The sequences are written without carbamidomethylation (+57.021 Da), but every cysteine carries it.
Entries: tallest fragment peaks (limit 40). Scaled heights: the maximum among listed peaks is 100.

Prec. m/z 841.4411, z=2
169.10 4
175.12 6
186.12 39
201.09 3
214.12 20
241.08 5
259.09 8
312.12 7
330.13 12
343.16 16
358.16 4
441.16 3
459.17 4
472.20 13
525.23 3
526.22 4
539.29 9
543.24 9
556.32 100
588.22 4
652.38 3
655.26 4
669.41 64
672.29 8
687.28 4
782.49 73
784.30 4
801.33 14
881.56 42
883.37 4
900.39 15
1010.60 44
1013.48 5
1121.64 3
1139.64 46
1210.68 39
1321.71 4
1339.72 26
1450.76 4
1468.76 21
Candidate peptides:
* NVEEAEEVILPNGIR, 0.99
Chemical formula: C72H120N20O26
Mass error: -0.4 ppm
Intensity explained: 98%
Bond coverage: 10 of 14
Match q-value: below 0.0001
Protein match: peptidylprolyl isomerase (KIW84_070097, A0A9D4ZTX9)
Residues: 125-139
Residues whose order the peaks leave open: N1-V2, P11-I14
Fragment assignments: y(1) (175.12) | y(5) (556.32) | y(6) (669.41) | y(7) (782.49) | y(8) (881.56) | y(9) (1010.60) | y(10) (1139.64) | y(11) (1210.68) | y(12) (1339.72) | y(13) (1468.76) | b(2) (214.12) | b(3) (343.16) | b(4) (472.20) | b(5) (543.24) | b(6) (672.29) | b(7) (801.33) | b(8) (900.39) | b(9) (1013.48) | y(5)-NH3 (539.29) | y(6)-NH3 (652.38) | y(10)-H2O (1121.64) | y(12)-H2O (1321.71) | y(13)-H2O (1450.76) | b(5)-H2O (525.23) | b(5)-NH3 (526.22) | b(6)-NH3 (655.26) | b(7)-NH3 (784.30) | b(8)-NH3 (883.37) | a(2) (186.12) | int(EA) (201.09) | int(EE-H2O) (241.08) | int(EE) (259.09) | int(EEA-H2O) (312.12) | int(EEA) (330.13) | int(VEE) (358.16) | int(EEAE) (459.17)

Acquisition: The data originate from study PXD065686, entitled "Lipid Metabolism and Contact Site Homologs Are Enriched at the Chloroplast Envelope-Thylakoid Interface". Organism(s): Lathyrus oleraceus. The sample: material: chloroplast membrane fraction; extract: sucrose gradient membrane fraction, in-gel tryptic digest. Protein digestion was performed with trypsin. Instrument: Orbitrap Eclipse.